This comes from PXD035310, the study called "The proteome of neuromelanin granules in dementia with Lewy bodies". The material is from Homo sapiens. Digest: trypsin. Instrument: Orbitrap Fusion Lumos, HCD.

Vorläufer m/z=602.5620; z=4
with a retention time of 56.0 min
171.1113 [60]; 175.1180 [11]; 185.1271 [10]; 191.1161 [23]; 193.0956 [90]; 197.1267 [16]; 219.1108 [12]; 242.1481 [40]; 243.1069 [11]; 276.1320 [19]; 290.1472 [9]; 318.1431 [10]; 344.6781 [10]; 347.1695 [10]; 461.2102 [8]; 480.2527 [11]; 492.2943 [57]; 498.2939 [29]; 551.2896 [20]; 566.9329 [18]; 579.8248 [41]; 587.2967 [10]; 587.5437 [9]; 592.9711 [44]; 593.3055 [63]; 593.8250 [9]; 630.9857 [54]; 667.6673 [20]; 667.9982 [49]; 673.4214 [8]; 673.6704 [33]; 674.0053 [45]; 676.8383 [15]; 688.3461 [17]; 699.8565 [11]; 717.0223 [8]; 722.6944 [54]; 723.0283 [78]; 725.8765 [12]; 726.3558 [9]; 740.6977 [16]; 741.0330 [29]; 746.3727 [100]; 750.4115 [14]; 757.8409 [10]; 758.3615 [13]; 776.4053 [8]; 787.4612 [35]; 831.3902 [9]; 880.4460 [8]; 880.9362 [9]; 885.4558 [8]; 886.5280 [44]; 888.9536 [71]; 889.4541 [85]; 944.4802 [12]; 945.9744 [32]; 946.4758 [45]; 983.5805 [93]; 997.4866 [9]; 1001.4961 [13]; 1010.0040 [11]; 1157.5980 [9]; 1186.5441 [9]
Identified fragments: 171.1113: b2, 175.1180: y1, 242.1481: b3, 344.6781: y6++, 347.1695: int AFQ, 461.2102: int AFQN, 480.2527: y4, 551.2896: y5, 592.9711: y15+++, 593.3055: y15+++ isotope, 630.9857: y16+++, 673.6704: y17+++, 674.0053: y17+++ isotope, 688.3461: y6, 722.6944: y18+++, 723.0283: y18+++ isotope, 725.8765: y12++, 746.3727: y19+++, 776.4053: y13++, 880.4460: y15-NH3++, 888.9536: y15++, 889.4541: y15++ isotope, 945.9744: y16++, 946.4758: y16++ isotope, 1001.4961: y17-NH3++, 1010.0040: y17++, 1157.5980: y10
Candidate sequences:
1) AVAFQNPQTH(+57.02)VIENLHAAAYR | 65%
2) AVAFQNPQTHVIE(+57.02)NLHAAAYR | 5%
These differ only in where the modification sits.
Measured neutral mass: 2406.219 Da